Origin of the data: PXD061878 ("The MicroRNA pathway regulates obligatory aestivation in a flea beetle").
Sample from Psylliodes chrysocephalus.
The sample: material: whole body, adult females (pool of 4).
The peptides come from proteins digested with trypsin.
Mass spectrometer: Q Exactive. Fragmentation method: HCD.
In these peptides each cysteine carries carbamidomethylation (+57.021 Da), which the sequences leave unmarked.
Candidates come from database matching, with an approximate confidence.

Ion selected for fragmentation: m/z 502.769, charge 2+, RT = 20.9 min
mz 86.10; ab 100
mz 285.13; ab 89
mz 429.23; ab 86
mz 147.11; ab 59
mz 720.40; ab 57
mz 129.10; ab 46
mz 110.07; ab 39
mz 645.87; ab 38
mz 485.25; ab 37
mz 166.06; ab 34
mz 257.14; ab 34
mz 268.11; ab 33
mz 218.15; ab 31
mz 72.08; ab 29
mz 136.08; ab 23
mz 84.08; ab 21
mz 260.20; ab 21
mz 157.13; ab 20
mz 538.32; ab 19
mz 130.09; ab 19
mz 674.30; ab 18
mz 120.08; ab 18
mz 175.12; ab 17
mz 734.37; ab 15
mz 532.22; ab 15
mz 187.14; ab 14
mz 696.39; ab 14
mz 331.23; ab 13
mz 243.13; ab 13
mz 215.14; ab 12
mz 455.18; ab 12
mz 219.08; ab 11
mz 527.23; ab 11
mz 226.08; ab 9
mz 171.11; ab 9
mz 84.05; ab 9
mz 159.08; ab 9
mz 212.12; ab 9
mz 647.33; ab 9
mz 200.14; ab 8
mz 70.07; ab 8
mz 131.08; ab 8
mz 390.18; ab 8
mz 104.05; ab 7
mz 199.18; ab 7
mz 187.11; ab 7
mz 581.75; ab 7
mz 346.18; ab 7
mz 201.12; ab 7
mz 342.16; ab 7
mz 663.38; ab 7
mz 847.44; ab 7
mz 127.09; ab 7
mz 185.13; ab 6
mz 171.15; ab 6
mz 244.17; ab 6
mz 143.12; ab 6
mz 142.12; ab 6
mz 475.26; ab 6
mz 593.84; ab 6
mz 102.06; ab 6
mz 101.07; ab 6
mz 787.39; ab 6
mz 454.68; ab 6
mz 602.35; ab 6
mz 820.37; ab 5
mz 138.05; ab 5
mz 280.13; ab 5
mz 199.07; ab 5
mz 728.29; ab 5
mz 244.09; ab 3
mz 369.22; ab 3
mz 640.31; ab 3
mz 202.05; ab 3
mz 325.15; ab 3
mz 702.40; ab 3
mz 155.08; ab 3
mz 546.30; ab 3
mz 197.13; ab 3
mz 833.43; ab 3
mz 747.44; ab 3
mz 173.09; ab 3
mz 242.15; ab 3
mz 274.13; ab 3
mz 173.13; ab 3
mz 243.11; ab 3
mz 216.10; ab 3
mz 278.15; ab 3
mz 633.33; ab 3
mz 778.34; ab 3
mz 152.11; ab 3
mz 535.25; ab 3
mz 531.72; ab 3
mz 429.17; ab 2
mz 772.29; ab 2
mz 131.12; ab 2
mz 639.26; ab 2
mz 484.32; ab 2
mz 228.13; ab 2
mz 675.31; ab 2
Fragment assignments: 147.11 (y1), 218.15 (y2), 331.23 (y3), 663.38 (y7), 720.40 (y8), 429.23 (y9++), 285.13 (b2), 342.16 (b3), 527.23 (b6), 674.30 (b7), 787.39 (b8), 129.10 (y1-H2O), 130.09 (y1-NH3), 200.14 (y2-H2O), 201.12 (y2-NH3), 257.14 (a2), 157.13 (int LA-CO), 185.13 (int LA), 243.11 (int GGGA), 84.08 (Imm-K-NH3), 86.10 (Imm-L/I), 110.07 (Imm-H), 120.08 (Imm-F)
Interpretation: FHGGGAFLAK, probability 99%
Chemical formula: C48H69N13O11
Intensity explained: 52%
Bond coverage: 7 of 9
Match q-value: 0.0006